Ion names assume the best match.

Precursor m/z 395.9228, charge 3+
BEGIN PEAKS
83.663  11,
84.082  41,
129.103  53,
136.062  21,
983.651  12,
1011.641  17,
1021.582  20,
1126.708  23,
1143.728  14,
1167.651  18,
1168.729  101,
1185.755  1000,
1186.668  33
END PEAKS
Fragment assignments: 84.082 -> imm K-NH3; 983.651 -> a8; 1011.641 -> b8; 1185.755 -> parent
Putative peptide: RRKKEITVR 0.60
Observed mass: 1184.747 Da

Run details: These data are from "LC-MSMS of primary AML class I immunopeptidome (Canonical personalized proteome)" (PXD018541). The sample was sourced from Homo sapiens. Sample details: material: xenograft tumor from NSG mouse; clinical group: acute myeloid leukemia; extract: MHC class I peptides. No protease digestion was performed before the peptides were measured. Data acquired on Q Exactive HF.